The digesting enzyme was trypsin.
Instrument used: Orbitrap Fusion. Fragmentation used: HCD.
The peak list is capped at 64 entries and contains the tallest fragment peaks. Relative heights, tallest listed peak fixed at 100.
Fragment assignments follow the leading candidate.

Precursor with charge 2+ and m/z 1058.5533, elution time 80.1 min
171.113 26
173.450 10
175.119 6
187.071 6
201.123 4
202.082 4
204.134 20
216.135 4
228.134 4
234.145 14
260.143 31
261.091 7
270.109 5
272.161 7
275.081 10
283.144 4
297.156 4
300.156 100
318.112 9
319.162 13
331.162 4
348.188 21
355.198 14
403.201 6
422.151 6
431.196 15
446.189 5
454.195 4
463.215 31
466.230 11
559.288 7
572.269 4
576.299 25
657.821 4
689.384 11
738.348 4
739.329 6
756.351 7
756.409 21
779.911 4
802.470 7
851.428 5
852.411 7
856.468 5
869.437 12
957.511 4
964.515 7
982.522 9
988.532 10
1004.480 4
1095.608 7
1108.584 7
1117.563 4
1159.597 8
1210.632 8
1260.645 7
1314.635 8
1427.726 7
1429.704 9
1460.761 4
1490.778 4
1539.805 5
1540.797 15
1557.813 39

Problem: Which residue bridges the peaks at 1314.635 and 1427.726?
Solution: The gap is 113.091, which matches leucine or isoleucine (L/I), residue mass 113.084.

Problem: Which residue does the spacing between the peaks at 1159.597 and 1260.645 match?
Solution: The step is 101.048; threonine (T) has residue mass 101.048 and matches it.

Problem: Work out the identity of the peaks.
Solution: 234.15 is y2; 348.19 is y3; 463.22 is y4; 576.30 is y5; 689.38 is y6; 802.47 is y7; 988.53 is y9; 1159.60 is y11; 1260.65 is y12; 1460.76 is y14; 1557.81 is y15; 171.11 is b2; 300.16 is b3; 431.20 is b4; 559.29 is b5; 856.47 is b8; 957.51 is b9; 1314.64 is b13; 657.82 is b13²⁺; 1427.73 is b14; 1540.80 is b15; 216.14 is y2-H2O; 331.16 is y3-NH3; 446.19 is y4-NH3; 1539.81 is y15-H2O; 272.16 is a3; 403.20 is a4; 187.07 is GE internal; 201.12 is SL internal; 202.08 is NS internal; 260.14 is MK internal; 261.09 is EM internal; 318.11 is GEM internal

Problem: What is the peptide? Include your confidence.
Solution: LGEMKPSLTGNGELIIDNSK
ID confidence: 0.99
Other possibilities: none in contention